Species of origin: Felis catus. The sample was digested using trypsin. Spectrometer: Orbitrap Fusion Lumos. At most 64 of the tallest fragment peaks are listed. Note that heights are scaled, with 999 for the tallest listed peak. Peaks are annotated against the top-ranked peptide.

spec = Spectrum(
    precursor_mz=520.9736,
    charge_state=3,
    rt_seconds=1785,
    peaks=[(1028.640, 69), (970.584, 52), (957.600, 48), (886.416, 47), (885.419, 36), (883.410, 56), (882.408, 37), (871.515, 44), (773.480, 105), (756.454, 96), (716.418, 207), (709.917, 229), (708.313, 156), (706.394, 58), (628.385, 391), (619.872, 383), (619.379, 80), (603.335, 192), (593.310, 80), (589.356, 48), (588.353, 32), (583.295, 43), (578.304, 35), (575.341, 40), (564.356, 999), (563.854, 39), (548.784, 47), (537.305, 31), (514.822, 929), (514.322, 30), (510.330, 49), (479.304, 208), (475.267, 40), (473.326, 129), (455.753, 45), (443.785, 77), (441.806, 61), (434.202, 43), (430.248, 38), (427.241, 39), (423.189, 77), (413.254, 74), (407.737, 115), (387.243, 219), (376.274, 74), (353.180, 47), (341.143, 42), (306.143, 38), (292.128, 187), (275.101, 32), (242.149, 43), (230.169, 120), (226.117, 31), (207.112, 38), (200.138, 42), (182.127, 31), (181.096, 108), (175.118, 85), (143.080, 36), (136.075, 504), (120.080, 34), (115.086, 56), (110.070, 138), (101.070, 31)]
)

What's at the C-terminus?
R = arginine.

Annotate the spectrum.
| m/z | ion |
|---|---|
| 175.118 | y1 |
| 773.480 | y5 |
| 387.243 | y5++ |
| 443.785 | y6++ |
| 957.600 | y7 |
| 479.304 | y7++ |
| 1028.640 | y8 |
| 514.822 | y8++ |
| 564.356 | y9++ |
| 628.385 | y10++ |
| 709.917 | y11++ |
| 143.080 | b2 |
| 306.143 | b3 |
| 434.202 | b4 |
| 756.454 | y5-NH3 |
| 619.379 | y10-H2O++ |
| 619.872 | y10-NH3++ |
| 115.086 | a2 |
| 242.149 | internal VAA |
| 292.128 | internal YQ |
| 101.070 | immonium Q |
| 136.075 | immonium Y |
| 230.169 | intact tag |

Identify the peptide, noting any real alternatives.
AAYQVAALPK[TMT6plex]GSR (prob. 99%)

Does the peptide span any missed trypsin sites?
No cut occurred after K10, so the count is 1.